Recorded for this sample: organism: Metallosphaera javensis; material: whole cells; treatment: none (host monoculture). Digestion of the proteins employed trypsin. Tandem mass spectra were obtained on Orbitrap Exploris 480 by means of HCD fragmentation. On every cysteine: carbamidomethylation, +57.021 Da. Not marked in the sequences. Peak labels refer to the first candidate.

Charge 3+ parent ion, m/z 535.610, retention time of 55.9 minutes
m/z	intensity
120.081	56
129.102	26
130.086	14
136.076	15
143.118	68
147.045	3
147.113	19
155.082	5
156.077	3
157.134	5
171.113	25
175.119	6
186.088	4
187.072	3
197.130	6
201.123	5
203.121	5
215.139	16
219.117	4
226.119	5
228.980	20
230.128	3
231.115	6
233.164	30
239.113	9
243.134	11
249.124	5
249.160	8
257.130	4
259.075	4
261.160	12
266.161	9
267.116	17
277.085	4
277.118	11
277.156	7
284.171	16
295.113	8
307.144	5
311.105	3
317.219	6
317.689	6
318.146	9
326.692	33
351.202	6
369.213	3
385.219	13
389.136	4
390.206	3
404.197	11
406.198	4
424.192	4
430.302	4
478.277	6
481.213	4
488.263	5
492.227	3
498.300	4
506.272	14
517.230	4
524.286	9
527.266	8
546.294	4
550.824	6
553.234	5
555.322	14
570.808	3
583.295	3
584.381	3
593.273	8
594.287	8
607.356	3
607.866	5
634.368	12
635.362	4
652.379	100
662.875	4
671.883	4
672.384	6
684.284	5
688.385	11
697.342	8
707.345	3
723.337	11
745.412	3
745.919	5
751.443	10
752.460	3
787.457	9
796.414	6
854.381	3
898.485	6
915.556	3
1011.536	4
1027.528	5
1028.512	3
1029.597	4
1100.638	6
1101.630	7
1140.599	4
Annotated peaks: {"652.379": "y6", "143.118": "a2", "326.692": "y6++", "129.102": "y1-H2O", "171.113": "b2", "147.113": "y1", "284.171": "y2", "136.076": "immonium Y", "555.322": "y5", "130.086": "y1-NH3", "506.272": "internal-PGITH", "385.219": "y3", "634.368": "y6-H2O", "751.443": "y7", "266.161": "y2-H2O", "317.689": "y6-H2O++", "898.485": "y8", "553.234": "internal-YLEM(+15.99)", "1027.528": "y9", "1140.599": "y10", "406.198": "internal-YLE", "498.300": "y4", "635.362": "y6-NH3", "570.808": "y10++", "369.213": "internal-PGIT", "854.381": "b7", "707.345": "b6"}
What it could be:
* AVMYLEM(+15.99)VPGITHK [tentative]
* AVM(+15.99)YLEMVPGITHK [tentative]
The site of the modification is ambiguous.
Measured neutral mass: 1603.808 Da